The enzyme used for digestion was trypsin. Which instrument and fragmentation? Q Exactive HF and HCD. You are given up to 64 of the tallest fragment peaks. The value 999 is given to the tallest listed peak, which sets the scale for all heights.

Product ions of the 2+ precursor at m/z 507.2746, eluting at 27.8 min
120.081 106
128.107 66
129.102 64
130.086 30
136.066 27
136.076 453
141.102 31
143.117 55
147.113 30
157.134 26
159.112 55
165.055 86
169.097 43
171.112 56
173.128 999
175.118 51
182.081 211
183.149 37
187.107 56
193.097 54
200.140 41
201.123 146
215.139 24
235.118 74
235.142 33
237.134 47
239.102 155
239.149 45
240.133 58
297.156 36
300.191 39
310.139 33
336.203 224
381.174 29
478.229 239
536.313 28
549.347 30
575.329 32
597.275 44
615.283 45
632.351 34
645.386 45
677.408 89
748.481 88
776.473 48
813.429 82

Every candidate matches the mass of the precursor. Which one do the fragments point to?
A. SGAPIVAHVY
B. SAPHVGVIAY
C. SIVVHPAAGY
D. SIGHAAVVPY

C (SIVVHPAAGY). b and y ions matched to peaks: 1 for A, 1 for B, 10 for C and 3 for D.

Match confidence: 0.99
Assignments: a2+ = 173.13, imm. Y = 136.08, y5+ = 478.23, int(VVH) = 336.20, y1+ = 182.08, y2+ = 239.10, b2+ = 201.12, y8+ = 813.43, int(HP) = 235.12, int(PAA) = 240.13, int(VH) = 237.13, y6+ = 615.28, int(PA) = 169.10, b3+ = 300.19, int(PAAG) = 297.16, y3+ = 310.14, int(PA-CO) = 141.10, y4+ = 381.17, b5+ = 536.31